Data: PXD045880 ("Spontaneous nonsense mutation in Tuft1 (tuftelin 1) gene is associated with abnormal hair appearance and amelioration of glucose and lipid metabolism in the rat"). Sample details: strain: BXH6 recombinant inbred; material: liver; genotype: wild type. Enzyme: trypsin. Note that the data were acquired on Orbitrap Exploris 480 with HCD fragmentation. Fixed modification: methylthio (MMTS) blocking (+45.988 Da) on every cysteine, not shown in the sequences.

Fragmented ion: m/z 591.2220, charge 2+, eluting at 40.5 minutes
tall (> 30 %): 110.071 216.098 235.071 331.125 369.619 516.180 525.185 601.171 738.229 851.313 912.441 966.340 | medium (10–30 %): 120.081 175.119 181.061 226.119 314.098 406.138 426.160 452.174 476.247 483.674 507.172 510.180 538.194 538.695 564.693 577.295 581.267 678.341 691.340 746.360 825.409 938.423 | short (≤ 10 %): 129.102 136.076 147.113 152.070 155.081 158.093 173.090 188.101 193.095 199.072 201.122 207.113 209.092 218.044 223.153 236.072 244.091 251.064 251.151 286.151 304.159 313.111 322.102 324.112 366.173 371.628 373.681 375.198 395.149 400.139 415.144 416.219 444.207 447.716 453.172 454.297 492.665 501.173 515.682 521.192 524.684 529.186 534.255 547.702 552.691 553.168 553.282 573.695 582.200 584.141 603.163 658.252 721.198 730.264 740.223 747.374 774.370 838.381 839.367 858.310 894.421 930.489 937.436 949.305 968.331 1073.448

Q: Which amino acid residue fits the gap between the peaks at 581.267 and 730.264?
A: With a residue mass of 148.997, cysteine (C) with methylthio (MMTS) blocking matches the gap of 148.997.

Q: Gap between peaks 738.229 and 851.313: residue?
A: Peak-to-peak difference 113.084; matches leucine or isoleucine (L/I), residue mass 113.084.

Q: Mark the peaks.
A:
  175.119 y1
  324.112 y2
  395.149 y3
  452.174 y4
  601.171 y5
  738.229 y6
  369.619 y6^2+
  851.313 y7
  426.160 y7^2+
  966.340 y8
  483.674 y8^2+
  547.702 y9^2+
  216.098 b2
  331.125 b3
  444.207 b4
  581.267 b5
  730.264 b6
  158.093 y1-NH3
  584.141 y5-NH3
  721.198 y6-NH3
  949.305 y8-NH3
  538.695 y9-H2O^2+
  199.072 b2-NH3
  313.111 b3-H2O
  314.098 b3-NH3
  188.101 a2
  223.153 int(LH-CO)
  244.091 int(QD)
  251.151 int(LH)
  110.071 imm(H)

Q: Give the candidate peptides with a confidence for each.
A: {"SQDLHCGACR": 0.99}

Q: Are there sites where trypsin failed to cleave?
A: None were missed.